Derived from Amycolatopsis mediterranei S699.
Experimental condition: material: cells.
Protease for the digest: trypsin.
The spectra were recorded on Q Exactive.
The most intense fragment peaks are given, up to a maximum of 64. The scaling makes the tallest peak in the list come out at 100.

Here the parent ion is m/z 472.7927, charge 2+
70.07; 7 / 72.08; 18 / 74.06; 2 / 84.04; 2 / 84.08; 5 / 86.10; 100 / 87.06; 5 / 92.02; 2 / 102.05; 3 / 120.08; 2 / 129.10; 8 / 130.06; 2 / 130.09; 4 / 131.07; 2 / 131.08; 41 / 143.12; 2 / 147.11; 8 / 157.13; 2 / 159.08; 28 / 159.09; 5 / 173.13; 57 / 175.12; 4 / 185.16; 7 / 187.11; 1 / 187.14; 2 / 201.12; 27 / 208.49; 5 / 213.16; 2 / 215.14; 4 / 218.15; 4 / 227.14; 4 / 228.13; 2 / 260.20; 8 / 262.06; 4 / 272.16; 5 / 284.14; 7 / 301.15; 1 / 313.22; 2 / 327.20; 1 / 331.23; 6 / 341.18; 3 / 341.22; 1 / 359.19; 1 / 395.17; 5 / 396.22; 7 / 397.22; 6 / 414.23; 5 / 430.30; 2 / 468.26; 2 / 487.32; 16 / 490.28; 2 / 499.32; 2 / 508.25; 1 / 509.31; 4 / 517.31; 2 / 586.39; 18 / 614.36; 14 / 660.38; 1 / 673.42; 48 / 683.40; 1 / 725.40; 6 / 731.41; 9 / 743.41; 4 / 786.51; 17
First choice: SALSVGGLIK (very strong)
Modifications: none
Bonds covered: 7 of 9
Source protein: DinB family protein (RAM_06150, A0A9R0NSA8)
Organism: Amycolatopsis mediterranei
Observed mass: 943.571 Da
Explained peaks:
72.08	Imm-V
84.08	Imm-K-NH3
86.10	Imm-L/I
129.10	y1-H2O
130.09	y1-NH3
131.08	a2
147.11	y1
159.08	b2
173.13	int LS-CO
187.11	int SV
201.12	int LS
228.13	int GGL
260.20	y2
272.16	b3
301.15	int SVGG
327.20	int VGGL
341.18	b4-H2O
341.22	int GGLI
359.19	b4
430.30	y4
487.32	y5
586.39	y6
673.42	y7
786.51	y8